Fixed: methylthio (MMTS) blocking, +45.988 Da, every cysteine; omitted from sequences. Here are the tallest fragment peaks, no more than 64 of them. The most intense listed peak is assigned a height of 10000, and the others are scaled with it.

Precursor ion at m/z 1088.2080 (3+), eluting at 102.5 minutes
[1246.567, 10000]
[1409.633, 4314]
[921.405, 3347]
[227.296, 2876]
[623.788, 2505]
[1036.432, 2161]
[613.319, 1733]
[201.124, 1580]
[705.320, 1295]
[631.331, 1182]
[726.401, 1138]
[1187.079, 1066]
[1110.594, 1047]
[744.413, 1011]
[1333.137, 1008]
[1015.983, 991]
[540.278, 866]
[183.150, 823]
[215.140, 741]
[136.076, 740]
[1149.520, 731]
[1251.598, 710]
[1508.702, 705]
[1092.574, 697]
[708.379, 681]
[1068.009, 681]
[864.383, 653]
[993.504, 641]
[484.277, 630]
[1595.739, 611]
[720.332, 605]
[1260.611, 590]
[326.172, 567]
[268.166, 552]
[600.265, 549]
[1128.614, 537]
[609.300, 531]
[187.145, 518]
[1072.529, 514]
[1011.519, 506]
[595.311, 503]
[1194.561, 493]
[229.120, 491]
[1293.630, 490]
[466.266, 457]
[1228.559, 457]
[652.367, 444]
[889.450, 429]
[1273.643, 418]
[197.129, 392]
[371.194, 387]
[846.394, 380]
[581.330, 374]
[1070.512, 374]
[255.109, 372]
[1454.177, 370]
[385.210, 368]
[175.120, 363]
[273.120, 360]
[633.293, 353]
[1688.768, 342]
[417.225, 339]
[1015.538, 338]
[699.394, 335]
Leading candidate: TLSSLELPSSLPVASGQSVYPLDGGSSSENQR, probability 0.99
Share of listed intensity explained: 72% | Backbone bonds with an ion: 17 of 31 | Residues the ladder does not order: T1-L2, S3-E6, P8-S10, P12-Q17, G25-S26, S28-E29, N30-Q31
Peak identities: imm Y (136.076) | y1 (175.120) | a2 (187.145) | b2-H2O (197.129) | LS internal (201.124) | b2 (215.140) | LD internal (229.120) | SGQ-H2O internal (255.109) | PVA internal (268.166) | SGQ internal (273.120) | PLD internal (326.172) | b4-H2O (371.194) | LPSS internal (385.210) | y3 (417.225) | b5-H2O (484.277) | PVASGQ internal (540.278) | PSSLPV internal (581.330) | b6-H2O (613.319) | y12++ (623.788) | b6 (631.331) | y5 (633.293) | y13++ (705.320) | y6 (720.332) | b7-H2O (726.401) | b7 (744.413) | y8 (864.383) | y9 (921.405) | b10 (1015.538) | y10 (1036.432) | y21++ (1068.009) | b11 (1128.614) | y11 (1149.520) | y12-H2O (1228.559) | y12 (1246.567) | y25-NH3++ (1251.598) | y13 (1409.633) | y14 (1508.702) | y15 (1595.739)

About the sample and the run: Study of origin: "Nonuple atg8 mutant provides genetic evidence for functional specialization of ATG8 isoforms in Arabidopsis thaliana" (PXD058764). The sample comes from Arabidopsis thaliana. Sample conditions: strain: Col-0; material: seedlings, 7-day-old; extract: streptavidin pull-down of biotinylated proteins, on-bead trypsin digest. Enzyme used for proteolysis: trypsin. For these measurements the instrument was Orbitrap Exploris 480 and fragmentation was done by HCD.